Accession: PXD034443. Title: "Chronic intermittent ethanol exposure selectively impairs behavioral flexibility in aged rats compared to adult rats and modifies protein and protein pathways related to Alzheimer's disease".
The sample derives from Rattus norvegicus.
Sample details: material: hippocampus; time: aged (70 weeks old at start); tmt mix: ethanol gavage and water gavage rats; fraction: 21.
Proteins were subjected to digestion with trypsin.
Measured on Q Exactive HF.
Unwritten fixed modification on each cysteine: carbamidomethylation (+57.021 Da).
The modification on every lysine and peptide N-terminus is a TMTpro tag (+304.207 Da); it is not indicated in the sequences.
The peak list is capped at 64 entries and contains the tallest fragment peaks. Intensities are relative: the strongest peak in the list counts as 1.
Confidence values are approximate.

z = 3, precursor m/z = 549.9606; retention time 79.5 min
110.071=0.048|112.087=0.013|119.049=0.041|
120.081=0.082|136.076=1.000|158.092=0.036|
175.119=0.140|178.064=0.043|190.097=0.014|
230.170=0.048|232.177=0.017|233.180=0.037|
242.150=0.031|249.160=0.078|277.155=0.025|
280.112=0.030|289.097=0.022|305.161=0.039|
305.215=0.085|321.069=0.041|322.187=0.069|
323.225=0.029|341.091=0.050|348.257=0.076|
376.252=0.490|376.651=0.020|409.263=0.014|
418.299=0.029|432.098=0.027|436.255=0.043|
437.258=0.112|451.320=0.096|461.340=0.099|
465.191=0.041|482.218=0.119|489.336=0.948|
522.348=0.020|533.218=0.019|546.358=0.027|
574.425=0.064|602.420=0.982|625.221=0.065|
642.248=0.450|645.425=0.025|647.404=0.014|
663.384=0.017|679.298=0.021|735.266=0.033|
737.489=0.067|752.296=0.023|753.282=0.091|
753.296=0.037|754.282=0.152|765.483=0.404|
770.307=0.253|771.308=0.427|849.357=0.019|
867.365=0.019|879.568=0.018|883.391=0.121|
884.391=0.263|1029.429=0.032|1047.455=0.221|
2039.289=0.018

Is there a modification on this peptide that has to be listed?
No, there is none to report.

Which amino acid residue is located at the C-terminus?
Arginine, symbol R.

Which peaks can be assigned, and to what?
* 175.119 = y1
* 322.187 = y2
* 482.218 = y3
* 642.248 = y4
* 770.307 = y5
* 883.391 = y6
* 376.252 = b1
* 489.336 = b2
* 602.420 = b3
* 765.483 = b4
* 158.092 = y1-NH3
* 305.161 = y2-NH3
* 465.191 = y3-NH3
* 625.221 = y4-NH3
* 753.282 = y5-NH3
* 1029.429 = y7-NH3
* 348.257 = a1
* 461.340 = a2
* 574.425 = a3
* 737.489 = a4
* 242.150 = int. LQ
* 249.160 = int. IY-CO
* 277.155 = int. IY
* 289.097 = int. QC
* 321.069 = int. CC
* 112.087 = immonium R-NH3
* 120.081 = immonium F
* 136.076 = immonium Y
* 305.215 = whole tag

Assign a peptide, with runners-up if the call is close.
{"AIIYLQCCFR": "99%"}